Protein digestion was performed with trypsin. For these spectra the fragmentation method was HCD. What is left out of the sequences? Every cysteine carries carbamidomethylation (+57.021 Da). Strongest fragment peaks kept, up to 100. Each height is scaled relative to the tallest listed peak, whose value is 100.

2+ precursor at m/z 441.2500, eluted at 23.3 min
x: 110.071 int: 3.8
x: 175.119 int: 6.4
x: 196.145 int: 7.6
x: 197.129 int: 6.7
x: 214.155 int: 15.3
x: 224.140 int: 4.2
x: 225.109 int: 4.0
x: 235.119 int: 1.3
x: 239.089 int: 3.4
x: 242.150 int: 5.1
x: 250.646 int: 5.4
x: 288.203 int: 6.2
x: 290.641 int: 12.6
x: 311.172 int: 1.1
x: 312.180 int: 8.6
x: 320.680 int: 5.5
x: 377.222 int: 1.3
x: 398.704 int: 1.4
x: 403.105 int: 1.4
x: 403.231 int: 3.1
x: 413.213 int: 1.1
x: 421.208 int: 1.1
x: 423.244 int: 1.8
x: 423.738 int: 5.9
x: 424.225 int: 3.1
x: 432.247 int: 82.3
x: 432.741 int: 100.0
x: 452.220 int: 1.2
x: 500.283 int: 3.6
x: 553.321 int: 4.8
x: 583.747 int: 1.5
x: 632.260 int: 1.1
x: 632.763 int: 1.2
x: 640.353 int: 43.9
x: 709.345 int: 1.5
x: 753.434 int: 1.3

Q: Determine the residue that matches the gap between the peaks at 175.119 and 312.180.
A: They sit 137.061 apart, and that matches histidine (H) (residue mass 137.059).

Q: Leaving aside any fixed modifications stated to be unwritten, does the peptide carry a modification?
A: Nope.

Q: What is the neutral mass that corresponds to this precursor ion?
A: Multiplying (m/z − 1.00728) by 2 gives a neutral mass of 880.485 Da.

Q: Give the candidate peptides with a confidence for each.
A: QISIQHR (95%)

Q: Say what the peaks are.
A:
110.071: immonium H
175.119: y(1)
214.155: a(2)
224.140: b(2)-H2O
242.150: b(2)
311.172: b(3)-H2O
312.180: y(2)
320.680: y(5)^2+
377.222: y(6)^2+
432.247: p-H2O^2+
432.741: p-NH3^2+
553.321: y(4)
640.353: y(5)
753.434: y(6)

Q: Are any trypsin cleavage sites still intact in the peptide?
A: No missed cleavages.

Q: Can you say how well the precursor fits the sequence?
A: Calculated m/z 441.2512 implies an error of -2.8 ppm.

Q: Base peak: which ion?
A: The annotation at m/z 432.741 is p-NH3^2+, which stands for the whole peptide after loss of ammonia.

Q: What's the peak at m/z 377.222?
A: Ion: y(6)^2+. m/z: 377.222. Corresponds to the last 6 residues (ISIQHR), charge 2+.